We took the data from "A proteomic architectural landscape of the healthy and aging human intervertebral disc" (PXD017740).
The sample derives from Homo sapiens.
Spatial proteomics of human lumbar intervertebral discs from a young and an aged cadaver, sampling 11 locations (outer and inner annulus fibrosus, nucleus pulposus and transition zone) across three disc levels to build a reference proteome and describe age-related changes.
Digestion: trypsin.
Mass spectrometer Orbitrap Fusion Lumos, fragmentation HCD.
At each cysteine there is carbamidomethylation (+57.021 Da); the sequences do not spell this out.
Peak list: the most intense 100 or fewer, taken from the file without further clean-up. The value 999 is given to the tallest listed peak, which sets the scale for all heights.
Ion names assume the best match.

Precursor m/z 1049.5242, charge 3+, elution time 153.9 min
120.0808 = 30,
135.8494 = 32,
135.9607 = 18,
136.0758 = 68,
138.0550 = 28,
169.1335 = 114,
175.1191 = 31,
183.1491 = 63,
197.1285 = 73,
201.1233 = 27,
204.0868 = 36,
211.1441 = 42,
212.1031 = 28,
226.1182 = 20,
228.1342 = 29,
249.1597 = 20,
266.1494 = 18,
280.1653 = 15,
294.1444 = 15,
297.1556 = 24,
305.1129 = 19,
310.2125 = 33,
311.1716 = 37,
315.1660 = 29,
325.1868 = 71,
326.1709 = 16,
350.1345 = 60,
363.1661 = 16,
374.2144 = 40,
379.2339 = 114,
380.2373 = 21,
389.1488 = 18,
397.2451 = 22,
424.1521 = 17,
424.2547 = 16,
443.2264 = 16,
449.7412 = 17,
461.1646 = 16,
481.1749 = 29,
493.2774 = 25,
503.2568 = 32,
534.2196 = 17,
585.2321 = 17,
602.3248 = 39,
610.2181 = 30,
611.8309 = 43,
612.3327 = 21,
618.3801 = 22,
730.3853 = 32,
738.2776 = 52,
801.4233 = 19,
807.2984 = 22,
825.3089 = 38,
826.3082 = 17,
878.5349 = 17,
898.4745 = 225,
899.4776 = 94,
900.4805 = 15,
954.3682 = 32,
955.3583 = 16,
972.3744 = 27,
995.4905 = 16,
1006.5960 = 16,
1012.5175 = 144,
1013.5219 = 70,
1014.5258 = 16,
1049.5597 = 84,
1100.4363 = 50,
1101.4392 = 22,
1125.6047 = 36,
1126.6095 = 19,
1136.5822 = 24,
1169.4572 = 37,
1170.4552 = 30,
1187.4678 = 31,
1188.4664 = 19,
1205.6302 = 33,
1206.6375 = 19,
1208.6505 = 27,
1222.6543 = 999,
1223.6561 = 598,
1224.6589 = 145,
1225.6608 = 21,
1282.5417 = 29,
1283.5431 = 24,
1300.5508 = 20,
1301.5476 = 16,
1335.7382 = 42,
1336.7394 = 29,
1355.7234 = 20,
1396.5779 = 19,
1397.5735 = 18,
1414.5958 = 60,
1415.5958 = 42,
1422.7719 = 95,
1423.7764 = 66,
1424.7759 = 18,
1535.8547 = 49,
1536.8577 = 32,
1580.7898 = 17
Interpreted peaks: 175.1191 y1 | 374.2144 y3 | 503.2568 y4 | 602.3248 y5 | 730.3853 y6 | 801.4233 y7 | 898.4745 y8 | 449.7412 y8++ | 1012.5175 y9 | 1125.6047 y10 | 1222.6543 y11 | 611.8309 y11++ | 1335.7382 y12 | 1422.7719 y13 | 1535.8547 y14 | 350.1345 b3 | 481.1749 b4 | 610.2181 b5 | 738.2776 b6 | 825.3089 b7 | 972.3744 b8 | 1100.4363 b9 | 1187.4678 b10 | 1300.5508 b11 | 1414.5958 b12 | 995.4905 y9-NH3 | 1205.6302 y11-NH3 | 807.2984 b7-H2O | 954.3682 b8-H2O | 955.3583 b8-NH3 | 1169.4572 b10-H2O | 1282.5417 b11-H2O | 1396.5779 b12-H2O | 169.1335 int(PV-CO) | 183.1491 int(LP-CO) | 197.1285 int(PV) | 201.1233 int(SL) | 211.1441 int(LP) | 212.1031 int(NP) | 228.1342 int(LN) | 297.1556 int(PAQ) | 310.2125 int(PVL) | 311.1716 int(NPV) | 315.1660 int(SLN) | 325.1868 int(LNP) | 363.1661 int(QSF) | 389.1488 int(MEQ) | 397.2451 int(PVLS) | 424.1521 int(YME) | 424.2547 int(LNPV) | 443.2264 int(QSLN) | 493.2774 int(PINPA) | 120.0808 F immonium | 136.0758 Y immonium | 612.3327 y11++ M+1 | 826.3082 b7 M+1 | 899.4776 y8 M+1 | 900.4805 y8 M+2 | 1013.5219 y9 M+1 | 1014.5258 y9 M+2 | 1101.4392 b9 M+1 | 1126.6095 y10 M+1 | 1170.4552 b10-H2O M+1 | 1188.4664 b10 M+1 | 1206.6375 y11-NH3 M+1 | 1223.6561 y11 M+1 | 1224.6589 y11 M+2 | 1225.6608 y11 M+3 | 1283.5431 b11-H2O M+1 | 1301.5476 b11 M+1 | 1336.7394 y12 M+1 | 1397.5735 b12-H2O M+1 | 1415.5958 b12 M+1 | 1423.7764 y13 M+1 | 1424.7759 y13 M+2 | 1536.8577 y14 M+1
Putative peptide: N[Deamidated]AYMEQSFQSLNPVLSLPINPAQVEQAR at M+1
Match probability: 90%
PTMs: deamidation on N1 | Molecular formula: C138H217N37O45S | Share of listed intensity explained: 88% | Cleavages seen: 23 of 27 | Taxon: Homo sapiens